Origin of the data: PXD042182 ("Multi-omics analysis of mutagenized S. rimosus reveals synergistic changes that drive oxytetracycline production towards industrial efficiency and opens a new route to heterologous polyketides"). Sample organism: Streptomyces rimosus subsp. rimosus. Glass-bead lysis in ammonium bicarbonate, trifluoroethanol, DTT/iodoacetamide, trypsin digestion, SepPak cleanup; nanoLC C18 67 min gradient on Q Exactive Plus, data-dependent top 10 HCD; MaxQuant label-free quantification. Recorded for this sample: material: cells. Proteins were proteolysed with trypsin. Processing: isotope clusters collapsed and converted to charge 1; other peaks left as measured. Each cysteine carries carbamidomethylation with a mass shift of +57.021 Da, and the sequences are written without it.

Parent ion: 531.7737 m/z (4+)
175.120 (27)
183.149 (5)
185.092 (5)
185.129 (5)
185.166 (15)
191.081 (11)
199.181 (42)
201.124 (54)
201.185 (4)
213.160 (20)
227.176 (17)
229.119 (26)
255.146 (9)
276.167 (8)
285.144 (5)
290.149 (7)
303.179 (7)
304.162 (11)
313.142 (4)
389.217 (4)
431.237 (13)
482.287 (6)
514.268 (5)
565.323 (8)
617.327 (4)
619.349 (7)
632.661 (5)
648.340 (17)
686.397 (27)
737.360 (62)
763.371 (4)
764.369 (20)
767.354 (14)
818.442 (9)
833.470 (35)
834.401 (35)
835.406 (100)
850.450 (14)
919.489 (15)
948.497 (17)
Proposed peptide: DLPGFHAEQPLTGAAHHAVR
Certainty: good
Modifications: none; Molecular formula: C94H142N30O27; Monoisotopic mass: 2123.0661 Da; Mass error: -0.2 ppm; Bonds covered: 7 of 19; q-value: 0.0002; Source protein: N-substituted formamide deformylase (nfdA, A0ABY3YWW7); Observed mass: 2123.066 Da; Order taken from the database: D1-L2, P3-Q9, P10-L11, G13-A15, H17-V19
Labelled peaks:
175.120 (27) = y1
183.149 (5) = ?
185.092 (5) = ?
185.129 (5) = ?
185.166 (15) = ?
191.081 (11) = ?
199.181 (42) = ?
201.124 (54) = a2
201.185 (4) = ?
213.160 (20) = ?
227.176 (17) = ?
229.119 (26) = b2
255.146 (9) = ?
276.167 (8) = ?
285.144 (5) = ?
290.149 (7) = ?
303.179 (7) = ?
304.162 (11) = ?
313.142 (4) = ?
389.217 (4) = ?
431.237 (13) = ?
482.287 (6) = y4
514.268 (5) = ?
565.323 (8) = y11^2
617.327 (4) = ?
619.349 (7) = y5
632.661 (5) = y18^3
648.340 (17) = ?
686.397 (27) = ?
737.360 (62) = ?
763.371 (4) = ?
764.369 (20) = ?
767.354 (14) = ?
818.442 (9) = y8
833.470 (35) = ?
834.401 (35) = ?
835.406 (100) = ?
850.450 (14) = ?
919.489 (15) = y9
948.497 (17) = y18^2